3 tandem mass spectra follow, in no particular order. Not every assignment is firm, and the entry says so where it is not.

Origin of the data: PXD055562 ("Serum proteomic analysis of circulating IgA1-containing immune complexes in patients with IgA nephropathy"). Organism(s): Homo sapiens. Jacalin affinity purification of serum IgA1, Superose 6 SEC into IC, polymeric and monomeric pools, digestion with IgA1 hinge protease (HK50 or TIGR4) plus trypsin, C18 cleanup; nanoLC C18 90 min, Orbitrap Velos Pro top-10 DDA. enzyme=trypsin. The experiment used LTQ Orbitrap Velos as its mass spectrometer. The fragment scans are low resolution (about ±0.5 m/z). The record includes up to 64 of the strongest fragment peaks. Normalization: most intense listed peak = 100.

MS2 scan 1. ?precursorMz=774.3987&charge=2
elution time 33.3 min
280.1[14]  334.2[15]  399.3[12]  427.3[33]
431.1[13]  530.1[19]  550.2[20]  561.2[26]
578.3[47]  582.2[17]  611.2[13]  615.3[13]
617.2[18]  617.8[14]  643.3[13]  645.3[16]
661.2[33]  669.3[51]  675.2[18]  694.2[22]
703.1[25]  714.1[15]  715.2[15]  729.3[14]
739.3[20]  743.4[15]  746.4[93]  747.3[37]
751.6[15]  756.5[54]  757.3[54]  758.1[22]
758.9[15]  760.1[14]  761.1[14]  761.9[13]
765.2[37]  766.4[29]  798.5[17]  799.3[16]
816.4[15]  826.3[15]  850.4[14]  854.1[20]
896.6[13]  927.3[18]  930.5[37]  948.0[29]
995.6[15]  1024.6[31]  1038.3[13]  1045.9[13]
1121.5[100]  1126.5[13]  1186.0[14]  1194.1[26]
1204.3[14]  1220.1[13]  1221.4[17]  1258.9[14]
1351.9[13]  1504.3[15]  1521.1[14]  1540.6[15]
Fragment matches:
694.2  y6
1024.6  y9
1121.5  y10
561.2  y10++
617.8  y11++
669.3  y12++
427.3  b4
611.2  b6
739.3  b7
765.2  prec-H2O++
Hits:
* PICLPSKDYAEVGR (prob. 99%)
Order not fixed by the main ion series: P1-I2, Y9-R14

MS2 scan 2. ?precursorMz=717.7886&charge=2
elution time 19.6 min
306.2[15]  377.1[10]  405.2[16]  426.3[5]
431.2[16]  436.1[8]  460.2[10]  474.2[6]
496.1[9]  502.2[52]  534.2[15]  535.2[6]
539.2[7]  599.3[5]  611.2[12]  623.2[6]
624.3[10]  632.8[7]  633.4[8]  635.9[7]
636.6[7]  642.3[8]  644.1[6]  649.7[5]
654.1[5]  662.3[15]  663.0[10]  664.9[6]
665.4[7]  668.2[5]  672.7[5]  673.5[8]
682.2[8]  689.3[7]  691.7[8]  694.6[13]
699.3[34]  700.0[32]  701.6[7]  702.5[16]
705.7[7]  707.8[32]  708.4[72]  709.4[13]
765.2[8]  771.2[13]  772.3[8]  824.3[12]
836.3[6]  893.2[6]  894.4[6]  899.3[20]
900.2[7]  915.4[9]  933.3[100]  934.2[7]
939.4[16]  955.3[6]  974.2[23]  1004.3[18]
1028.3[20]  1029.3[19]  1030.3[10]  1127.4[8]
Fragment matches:
496.1  y5
611.2  y6
836.3  y8
933.3  y9
1004.3  y10
431.2  b4
502.2  b5
599.3  b6
824.3  b8
939.4  b9
915.4  y9-H2O
474.2  a5
708.4  prec-H2O++
934.2  y9 13C
Hits:
* MLADAPPQDPSCCS (prob. 75%)

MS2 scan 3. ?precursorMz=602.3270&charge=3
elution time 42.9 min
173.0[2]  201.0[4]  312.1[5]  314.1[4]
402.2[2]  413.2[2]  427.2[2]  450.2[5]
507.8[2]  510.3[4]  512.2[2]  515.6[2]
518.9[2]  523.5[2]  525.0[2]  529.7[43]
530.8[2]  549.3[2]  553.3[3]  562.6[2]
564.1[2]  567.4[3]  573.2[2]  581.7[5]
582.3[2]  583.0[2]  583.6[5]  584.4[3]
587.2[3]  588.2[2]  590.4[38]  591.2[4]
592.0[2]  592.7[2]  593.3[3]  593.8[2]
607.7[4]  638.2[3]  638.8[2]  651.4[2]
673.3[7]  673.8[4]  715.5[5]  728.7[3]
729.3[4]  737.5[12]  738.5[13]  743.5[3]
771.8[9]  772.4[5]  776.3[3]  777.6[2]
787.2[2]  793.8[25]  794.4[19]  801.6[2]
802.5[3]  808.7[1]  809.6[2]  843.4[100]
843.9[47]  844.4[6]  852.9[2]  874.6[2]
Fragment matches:
201.0  b2
314.1  b3
738.5  b13++
843.4  b15++
737.5  y13-H2O++
793.8  y14-H2O++
173.0  a2
Hits:
* SILQMSLDHHIVTPLT (prob. 95%)
Order not fixed by the main ion series: S1-I2, Q4-T13, P14-L15